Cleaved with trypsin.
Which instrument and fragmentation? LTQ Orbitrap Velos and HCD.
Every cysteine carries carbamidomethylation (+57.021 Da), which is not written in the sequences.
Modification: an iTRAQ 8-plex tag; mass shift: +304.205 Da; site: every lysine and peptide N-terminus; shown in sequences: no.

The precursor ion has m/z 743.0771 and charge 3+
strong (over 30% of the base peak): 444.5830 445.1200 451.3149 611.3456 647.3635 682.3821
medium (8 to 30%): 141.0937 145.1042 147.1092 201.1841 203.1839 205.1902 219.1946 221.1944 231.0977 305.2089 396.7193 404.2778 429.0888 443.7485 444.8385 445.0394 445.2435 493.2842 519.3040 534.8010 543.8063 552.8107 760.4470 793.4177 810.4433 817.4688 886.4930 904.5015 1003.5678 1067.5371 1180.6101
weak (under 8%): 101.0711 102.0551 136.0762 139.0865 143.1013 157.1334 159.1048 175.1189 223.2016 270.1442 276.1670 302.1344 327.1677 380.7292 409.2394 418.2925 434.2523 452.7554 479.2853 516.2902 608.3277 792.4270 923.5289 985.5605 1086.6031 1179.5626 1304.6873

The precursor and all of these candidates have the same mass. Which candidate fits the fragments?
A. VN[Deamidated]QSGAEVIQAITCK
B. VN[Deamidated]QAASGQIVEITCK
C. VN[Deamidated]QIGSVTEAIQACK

Option C.

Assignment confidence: 99%
Peak annotations: imm(Q) = 101.0711, imm(E) = 102.0551, internal TEA = 302.1344, tag ion = 305.2089, b1 = 404.2778, y1 = 451.3149, b2 = 519.3040, y2 = 611.3456, b3 = 647.3635, y3 = 682.3821, b4 = 760.4470, y4-H2O = 792.4270, y4-NH3 = 793.4177, y4 = 810.4433, b5 = 817.4688, b6-H2O = 886.4930, b6 = 904.5015, y5 = 923.5289, b7-H2O = 985.5605, b7 = 1003.5678, b8-H2O = 1086.6031, b10 = 1304.6873